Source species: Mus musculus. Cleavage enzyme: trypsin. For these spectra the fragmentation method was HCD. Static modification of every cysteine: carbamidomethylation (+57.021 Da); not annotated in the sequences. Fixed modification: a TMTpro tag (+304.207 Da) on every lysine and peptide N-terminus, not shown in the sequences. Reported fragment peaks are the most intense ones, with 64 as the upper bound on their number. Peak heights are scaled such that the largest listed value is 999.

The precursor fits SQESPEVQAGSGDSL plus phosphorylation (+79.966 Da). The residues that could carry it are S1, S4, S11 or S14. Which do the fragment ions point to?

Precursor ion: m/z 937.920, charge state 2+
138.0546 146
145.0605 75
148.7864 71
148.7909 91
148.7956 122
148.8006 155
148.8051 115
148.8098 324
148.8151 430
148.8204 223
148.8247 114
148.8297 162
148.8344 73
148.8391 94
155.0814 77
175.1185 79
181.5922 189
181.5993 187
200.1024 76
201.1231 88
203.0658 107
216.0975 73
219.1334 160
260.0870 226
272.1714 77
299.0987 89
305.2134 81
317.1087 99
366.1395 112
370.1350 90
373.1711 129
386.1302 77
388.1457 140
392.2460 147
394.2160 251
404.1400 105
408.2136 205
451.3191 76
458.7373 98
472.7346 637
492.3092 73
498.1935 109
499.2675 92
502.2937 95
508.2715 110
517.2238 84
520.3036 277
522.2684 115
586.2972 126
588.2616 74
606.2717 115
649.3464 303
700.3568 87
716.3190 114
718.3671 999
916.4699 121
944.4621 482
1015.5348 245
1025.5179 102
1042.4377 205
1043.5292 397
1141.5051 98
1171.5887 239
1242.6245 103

A modification at S4 accounts for b1 at 392.2460, b2 at 520.3036 and b3 at 649.3464, whereas one at S1 does not. It is S4, and not S11, that fits y7 at 606.2717, b6 at 1042.4377 and b7 at 1141.5051. It is S4, and not S14, that fits y2 at 219.1334, y7 at 606.2717 and b6 at 1042.4377. S4 carries the modification: SQES[Phospho]PEVQAGSGDSL.

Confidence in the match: confident, 99%
Ion assignments:
- 201.1231: y2-H2O
- 216.0975: internal AGS
- 219.1334: y2
- 260.0870: internal SGD
- 305.2134: cleaved tag
- 317.1087: internal GSGD
- 373.1711: y4-H2O
- 392.2460: b1
- 492.3092: a2
- 502.2937: b2-H2O
- 517.2238: y6-H2O
- 520.3036: b2
- 588.2616: y7-H2O
- 606.2717: y7
- 649.3464: b3
- 716.3190: y8-H2O
- 718.3671: b4-H3PO4
- 944.4621: b6-H3PO4
- 1042.4377: b6
- 1043.5292: b7-H3PO4
- 1141.5051: b7
- 1171.5887: b8-H3PO4
- 1242.6245: b9-H3PO4